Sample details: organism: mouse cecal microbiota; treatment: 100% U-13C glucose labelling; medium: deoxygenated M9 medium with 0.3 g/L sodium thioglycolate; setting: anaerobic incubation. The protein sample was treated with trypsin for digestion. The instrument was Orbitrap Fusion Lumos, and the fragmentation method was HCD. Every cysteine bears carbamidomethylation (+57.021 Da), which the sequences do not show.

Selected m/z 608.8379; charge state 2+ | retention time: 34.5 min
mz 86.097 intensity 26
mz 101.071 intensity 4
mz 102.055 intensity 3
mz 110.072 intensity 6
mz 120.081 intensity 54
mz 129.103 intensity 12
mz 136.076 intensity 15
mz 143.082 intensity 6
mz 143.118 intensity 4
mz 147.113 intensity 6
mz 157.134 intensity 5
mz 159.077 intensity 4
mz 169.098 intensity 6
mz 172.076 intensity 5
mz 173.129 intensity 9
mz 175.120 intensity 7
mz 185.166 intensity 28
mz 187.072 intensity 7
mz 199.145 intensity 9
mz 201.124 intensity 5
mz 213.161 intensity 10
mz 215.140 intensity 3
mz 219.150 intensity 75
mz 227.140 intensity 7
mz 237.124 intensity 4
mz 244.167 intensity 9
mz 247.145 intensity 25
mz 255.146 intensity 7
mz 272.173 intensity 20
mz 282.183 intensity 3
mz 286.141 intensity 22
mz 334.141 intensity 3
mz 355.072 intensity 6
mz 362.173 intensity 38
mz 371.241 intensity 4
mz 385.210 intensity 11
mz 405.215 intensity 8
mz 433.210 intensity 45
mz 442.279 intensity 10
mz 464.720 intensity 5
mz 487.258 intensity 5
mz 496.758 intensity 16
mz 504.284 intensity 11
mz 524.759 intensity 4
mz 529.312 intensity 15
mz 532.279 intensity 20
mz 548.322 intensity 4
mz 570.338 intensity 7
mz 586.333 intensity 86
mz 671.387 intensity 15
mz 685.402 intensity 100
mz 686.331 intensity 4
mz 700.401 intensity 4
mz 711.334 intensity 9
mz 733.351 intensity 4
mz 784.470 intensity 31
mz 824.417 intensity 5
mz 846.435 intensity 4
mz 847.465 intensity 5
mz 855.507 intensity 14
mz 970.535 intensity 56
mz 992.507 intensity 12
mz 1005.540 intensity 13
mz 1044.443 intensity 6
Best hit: FVDAVVGGTVPR
Assignment confidence: firm, 99%
Formula: C55H89N15O16
Theoretical neutral mass: 1215.6612 Da
Precursor error: +0.1 ppm
Bond coverage: 9 of 11
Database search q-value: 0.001
Peptide ends: one end was not made by the enzyme
Interpreted peaks:
mz 86.097 intensity 26 unassigned
mz 101.071 intensity 4 unassigned
mz 102.055 intensity 3 unassigned
mz 110.072 intensity 6 unassigned
mz 120.081 intensity 54 F immonium
mz 129.103 intensity 12 unassigned
mz 136.076 intensity 15 unassigned
mz 143.082 intensity 6 unassigned
mz 143.118 intensity 4 unassigned
mz 147.113 intensity 6 unassigned
mz 157.134 intensity 5 unassigned
mz 159.077 intensity 4 GT internal
mz 169.098 intensity 6 unassigned
mz 172.076 intensity 5 unassigned
mz 173.129 intensity 9 TV-CO internal
mz 175.120 intensity 7 y1
mz 185.166 intensity 28 unassigned
mz 187.072 intensity 7 DA internal
mz 199.145 intensity 9 VV internal
mz 201.124 intensity 5 TV internal
mz 213.161 intensity 10 unassigned
mz 215.140 intensity 3 unassigned
mz 219.150 intensity 75 a2
mz 227.140 intensity 7 unassigned
mz 237.124 intensity 4 unassigned
mz 244.167 intensity 9 unassigned
mz 247.145 intensity 25 b2
mz 255.146 intensity 7 y2-NH3
mz 272.173 intensity 20 y2
mz 282.183 intensity 3 unassigned
mz 286.141 intensity 22 VDA internal
mz 334.141 intensity 3 unassigned
mz 355.072 intensity 6 unassigned
mz 362.173 intensity 38 b3
mz 371.241 intensity 4 y3
mz 385.210 intensity 11 VDAV internal
mz 405.215 intensity 8 a4
mz 433.210 intensity 45 b4
mz 442.279 intensity 10 unassigned
mz 464.720 intensity 5 unassigned
mz 487.258 intensity 5 unassigned
mz 496.758 intensity 16 unassigned
mz 504.284 intensity 11 a5
mz 524.759 intensity 4 unassigned
mz 529.312 intensity 15 y5
mz 532.279 intensity 20 b5
mz 548.322 intensity 4 unassigned
mz 570.338 intensity 7 unassigned
mz 586.333 intensity 86 y6
mz 671.387 intensity 15 unassigned
mz 685.402 intensity 100 y7
mz 686.331 intensity 4 unassigned
mz 700.401 intensity 4 unassigned
mz 711.334 intensity 9 unassigned
mz 733.351 intensity 4 unassigned
mz 784.470 intensity 31 y8
mz 824.417 intensity 5 unassigned
mz 846.435 intensity 4 b9
mz 847.465 intensity 5 unassigned
mz 855.507 intensity 14 y9
mz 970.535 intensity 56 y10
mz 992.507 intensity 12 unassigned
mz 1005.540 intensity 13 unassigned
mz 1044.443 intensity 6 unassigned